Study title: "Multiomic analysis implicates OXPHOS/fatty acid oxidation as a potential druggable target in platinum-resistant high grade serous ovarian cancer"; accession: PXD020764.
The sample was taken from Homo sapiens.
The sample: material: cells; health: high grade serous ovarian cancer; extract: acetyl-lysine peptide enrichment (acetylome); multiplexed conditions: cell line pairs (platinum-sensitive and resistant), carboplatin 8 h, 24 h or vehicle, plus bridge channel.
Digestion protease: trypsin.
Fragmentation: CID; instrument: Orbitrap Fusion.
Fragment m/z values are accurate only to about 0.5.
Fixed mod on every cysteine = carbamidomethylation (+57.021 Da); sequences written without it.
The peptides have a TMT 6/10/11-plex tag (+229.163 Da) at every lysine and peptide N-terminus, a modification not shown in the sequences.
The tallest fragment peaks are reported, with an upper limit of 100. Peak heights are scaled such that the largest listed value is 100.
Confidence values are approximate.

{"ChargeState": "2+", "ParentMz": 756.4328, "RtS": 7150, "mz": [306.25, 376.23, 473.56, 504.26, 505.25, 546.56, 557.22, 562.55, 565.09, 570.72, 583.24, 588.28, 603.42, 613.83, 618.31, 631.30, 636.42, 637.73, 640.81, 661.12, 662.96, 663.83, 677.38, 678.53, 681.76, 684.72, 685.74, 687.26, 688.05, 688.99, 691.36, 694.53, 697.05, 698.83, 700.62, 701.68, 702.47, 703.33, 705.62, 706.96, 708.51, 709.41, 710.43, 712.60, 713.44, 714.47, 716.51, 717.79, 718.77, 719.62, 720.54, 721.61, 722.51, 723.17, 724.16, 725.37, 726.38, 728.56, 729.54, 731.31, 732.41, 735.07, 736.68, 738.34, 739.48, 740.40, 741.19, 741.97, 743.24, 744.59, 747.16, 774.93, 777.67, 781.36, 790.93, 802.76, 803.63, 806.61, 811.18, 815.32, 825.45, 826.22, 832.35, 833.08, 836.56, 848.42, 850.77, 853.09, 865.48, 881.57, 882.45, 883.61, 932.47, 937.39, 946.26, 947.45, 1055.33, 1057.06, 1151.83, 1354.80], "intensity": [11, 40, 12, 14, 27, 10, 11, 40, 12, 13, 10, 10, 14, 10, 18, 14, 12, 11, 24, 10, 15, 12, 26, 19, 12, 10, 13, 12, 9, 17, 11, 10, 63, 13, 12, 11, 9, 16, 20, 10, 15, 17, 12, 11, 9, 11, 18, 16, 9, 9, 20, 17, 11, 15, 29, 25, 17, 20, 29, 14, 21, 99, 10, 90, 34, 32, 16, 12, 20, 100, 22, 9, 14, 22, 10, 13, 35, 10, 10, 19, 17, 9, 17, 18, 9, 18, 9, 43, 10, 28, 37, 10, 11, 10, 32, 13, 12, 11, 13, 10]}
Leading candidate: MGFAVLLVNYR
Reliability: low
Alternative assignments: GTFQGARGMK picked at isotope +1, very low
Another sequence also explains some of the peaks.
Measured neutral mass: 1510.851 Da
Peak assignments (best match): 618.31 b4-H2O | 636.42 b4 | 848.42 b6 | 1151.83 y10